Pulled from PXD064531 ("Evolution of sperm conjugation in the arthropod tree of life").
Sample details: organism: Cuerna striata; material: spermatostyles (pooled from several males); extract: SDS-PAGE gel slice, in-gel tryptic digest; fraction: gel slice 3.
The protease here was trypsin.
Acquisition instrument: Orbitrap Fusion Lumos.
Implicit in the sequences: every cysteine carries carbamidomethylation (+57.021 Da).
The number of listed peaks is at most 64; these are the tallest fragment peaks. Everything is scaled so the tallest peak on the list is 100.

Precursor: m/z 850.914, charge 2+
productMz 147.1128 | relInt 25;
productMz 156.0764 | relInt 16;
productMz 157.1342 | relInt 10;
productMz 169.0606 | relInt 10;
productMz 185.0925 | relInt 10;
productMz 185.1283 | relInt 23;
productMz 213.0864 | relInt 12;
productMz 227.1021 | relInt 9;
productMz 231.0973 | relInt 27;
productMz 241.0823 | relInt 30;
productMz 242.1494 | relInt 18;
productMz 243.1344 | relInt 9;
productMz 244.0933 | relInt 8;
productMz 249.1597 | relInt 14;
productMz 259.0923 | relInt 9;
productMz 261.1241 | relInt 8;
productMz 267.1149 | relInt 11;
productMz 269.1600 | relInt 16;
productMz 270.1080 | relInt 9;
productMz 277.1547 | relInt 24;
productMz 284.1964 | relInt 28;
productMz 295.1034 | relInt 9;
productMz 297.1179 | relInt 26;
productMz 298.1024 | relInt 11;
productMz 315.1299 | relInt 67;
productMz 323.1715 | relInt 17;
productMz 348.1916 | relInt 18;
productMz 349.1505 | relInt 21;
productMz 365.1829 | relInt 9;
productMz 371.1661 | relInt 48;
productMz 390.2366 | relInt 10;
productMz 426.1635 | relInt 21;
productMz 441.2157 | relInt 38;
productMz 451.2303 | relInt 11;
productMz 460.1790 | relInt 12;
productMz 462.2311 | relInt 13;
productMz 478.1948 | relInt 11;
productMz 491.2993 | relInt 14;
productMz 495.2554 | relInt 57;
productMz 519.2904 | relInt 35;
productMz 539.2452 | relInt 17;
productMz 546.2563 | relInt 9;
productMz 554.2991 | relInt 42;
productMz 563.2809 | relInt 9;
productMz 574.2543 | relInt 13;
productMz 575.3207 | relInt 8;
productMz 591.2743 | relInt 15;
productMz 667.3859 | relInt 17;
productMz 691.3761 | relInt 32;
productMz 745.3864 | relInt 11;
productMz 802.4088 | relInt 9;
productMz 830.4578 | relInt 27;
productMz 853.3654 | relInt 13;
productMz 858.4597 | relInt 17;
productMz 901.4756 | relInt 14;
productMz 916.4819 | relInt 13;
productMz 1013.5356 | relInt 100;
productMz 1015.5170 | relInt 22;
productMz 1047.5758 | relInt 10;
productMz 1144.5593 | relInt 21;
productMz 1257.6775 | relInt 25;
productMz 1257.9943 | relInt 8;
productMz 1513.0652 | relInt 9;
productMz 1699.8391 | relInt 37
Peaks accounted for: 315.13: int. EGQ; 554.30: y4; 441.22: y3; 241.08: b2-H2O; 830.46: y6; 231.10: a2; 297.12: int. EGQ-H2O; 147.11: y1; 1257.68: y10; 1015.52: y8; 1144.56: y9; 349.15: int. NAY; 426.16: b4-H2O; 348.19: int. AYI; 539.25: b5-H2O; 667.39: y5; 901.48: y7; 462.23: int. NAYI; 853.37: b8-H2O; 298.10: b3-H2O; 478.19: int. ENAY; 390.24: int. YIL; 259.09: b2; 261.12: y2-NH3
Potential peptides:
#1 EEGQLENAYILYMK (near certain)
Modified residues: none | Matched intensity: 42% | Bond coverage: 10 of 13 | Neutral mass: 1699.813 Da